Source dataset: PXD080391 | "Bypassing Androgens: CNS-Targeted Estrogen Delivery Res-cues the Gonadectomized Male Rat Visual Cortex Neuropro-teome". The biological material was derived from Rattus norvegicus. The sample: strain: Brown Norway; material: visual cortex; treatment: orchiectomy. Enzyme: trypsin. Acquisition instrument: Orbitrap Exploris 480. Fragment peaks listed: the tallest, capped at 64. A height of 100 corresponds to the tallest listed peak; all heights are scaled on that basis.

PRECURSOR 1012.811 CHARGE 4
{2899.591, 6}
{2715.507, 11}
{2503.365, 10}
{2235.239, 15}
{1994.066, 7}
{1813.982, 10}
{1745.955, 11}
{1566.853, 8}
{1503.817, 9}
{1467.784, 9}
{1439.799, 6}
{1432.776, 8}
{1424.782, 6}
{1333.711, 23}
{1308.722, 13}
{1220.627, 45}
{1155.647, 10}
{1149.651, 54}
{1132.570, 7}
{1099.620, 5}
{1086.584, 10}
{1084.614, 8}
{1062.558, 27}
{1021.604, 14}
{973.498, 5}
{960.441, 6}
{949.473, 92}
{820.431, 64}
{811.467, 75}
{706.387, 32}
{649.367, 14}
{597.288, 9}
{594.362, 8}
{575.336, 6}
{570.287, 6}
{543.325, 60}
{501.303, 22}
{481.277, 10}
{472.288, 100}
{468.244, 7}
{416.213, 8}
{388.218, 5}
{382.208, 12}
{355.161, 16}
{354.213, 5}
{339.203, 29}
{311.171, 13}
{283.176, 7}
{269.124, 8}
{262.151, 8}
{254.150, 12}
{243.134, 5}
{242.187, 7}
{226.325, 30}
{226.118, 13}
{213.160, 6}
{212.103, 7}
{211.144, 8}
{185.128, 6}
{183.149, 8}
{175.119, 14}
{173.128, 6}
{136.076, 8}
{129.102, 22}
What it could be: {"LKTSAPGGVPLQPQELEFTKLPNGLVIASLENYAPLSR": "99%"}
Modified residues: none | Molecular formula: C184H299N47O55 | Calculated mass: 4047.2045 Da | Bond coverage: 21 of 37 | Protein match: Cytochrome b-c1 complex subunit 2, mitochondrial (Uqcrc2, P32551) | Position in protein: 22-59 | Residues whose order the peaks leave open: L1-K2, T3-A5, P6-V9, P10-L11, P13-E15, L16-E17, F18-T19, K20-L21, P22-G24, A28-S29, P35-L36
Identified fragments: 136.076 = Imm-Y, 175.119 = y1, 183.149 = PL-CO internal, 185.128 = IA internal, 211.144 = PL internal, 212.103 = PN internal, 213.160 = LV internal, 226.118 = QP internal, 242.187 = b2, 243.134 = EL internal, 254.150 = GVP internal, 262.151 = y2, 269.124 = PNG internal, 311.171 = PGGV internal, 339.203 = PLQ internal, 355.161 = PQE internal, 382.208 = LPNG internal, 388.218 = KTSA internal, 468.244 = PQEL internal, 472.288 = y4, 481.277 = PNGLV internal, 501.303 = b5, 543.325 = y5, 575.336 = b12++, 594.362 = PNGLVI internal, 597.288 = PQELE internal, 706.387 = y6, 811.467 = b9, 820.431 = y7, 949.473 = y8, 1021.604 = b11, 1062.558 = y9, 1132.570 = y10-NH3, 1220.627 = y11, 1308.722 = b25++, 1333.711 = y12, 1432.776 = y13, 1503.817 = b15, 1745.955 = b17, 1813.982 = y17, 1994.066 = b19, 2235.239 = b21, 2503.365 = b24, 2715.507 = b26